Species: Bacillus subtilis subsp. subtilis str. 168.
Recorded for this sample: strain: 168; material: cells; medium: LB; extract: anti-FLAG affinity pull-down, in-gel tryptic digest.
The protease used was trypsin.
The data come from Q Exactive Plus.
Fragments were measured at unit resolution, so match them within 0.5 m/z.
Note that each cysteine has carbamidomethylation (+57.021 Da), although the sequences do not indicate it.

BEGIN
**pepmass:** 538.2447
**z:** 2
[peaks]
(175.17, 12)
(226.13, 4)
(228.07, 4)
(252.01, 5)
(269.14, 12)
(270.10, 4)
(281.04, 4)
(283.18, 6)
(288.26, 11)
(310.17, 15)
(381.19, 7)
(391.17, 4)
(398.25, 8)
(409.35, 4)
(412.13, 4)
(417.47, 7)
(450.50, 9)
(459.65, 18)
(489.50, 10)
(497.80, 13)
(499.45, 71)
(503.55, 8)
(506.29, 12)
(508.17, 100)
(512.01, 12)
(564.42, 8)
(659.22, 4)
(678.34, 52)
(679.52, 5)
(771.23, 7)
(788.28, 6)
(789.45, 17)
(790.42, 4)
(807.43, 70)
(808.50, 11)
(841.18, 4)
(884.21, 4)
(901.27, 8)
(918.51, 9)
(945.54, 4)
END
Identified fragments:
y1 175.17
y2 288.26
y3 417.47
y4 564.42
y5 678.34
y6 807.43
b2 269.14
b3 398.25
b5 659.22
b6 788.28
y6-18 789.45
y7-17 918.51
b2-17 252.01
b3-17 381.19
b6-17 771.23
y5 isotope 679.52
y6 isotope 808.50
Shortlist: {"(+26)-NQENM(ox)EIR": 0.75}
Precursor neutral mass: 1074.475 Da